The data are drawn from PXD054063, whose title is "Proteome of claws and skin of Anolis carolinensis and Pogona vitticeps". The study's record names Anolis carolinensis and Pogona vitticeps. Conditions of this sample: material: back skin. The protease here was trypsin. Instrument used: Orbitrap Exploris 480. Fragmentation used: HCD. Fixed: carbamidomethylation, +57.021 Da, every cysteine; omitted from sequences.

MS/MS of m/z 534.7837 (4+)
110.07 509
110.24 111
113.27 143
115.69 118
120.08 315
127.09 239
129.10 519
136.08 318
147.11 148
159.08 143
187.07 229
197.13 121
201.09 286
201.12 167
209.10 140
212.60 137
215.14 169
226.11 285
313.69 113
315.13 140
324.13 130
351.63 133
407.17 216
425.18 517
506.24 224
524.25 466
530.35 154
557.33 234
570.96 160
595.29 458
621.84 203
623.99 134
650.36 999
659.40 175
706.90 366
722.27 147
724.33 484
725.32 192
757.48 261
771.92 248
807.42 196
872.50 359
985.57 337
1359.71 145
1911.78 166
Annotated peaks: 110.07 [immonium H], 129.10 [y1-H2O], 147.11 [y1], 159.08 [internal AD-CO], 187.07 [internal AD], 201.09 [internal AE], 201.12 [internal TV], 209.10 [b2], 315.13 [internal GEQ], 324.13 [b3], 407.17 [b4-H2O], 425.18 [b4], 506.24 [b5-H2O], 524.25 [b5], 530.35 [y4], 557.33 [y9^2], 595.29 [b6], 621.84 [y10^2], 650.36 [y11^2], 706.90 [y12^2], 724.33 [b7], 757.48 [y6], 872.50 [y7], 985.57 [y8]
Proposed sequence: HADTVAELGEQIDNLQRVK
Assignment confidence: almost certain, 99%
Elemental formula: C90H150N28O32 | Explained intensity: 67% | Backbone bonds with an ion: 14 of 18 | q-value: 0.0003 | Residues whose order the peaks leave open: H1-A2, N14-L15, Q16-V18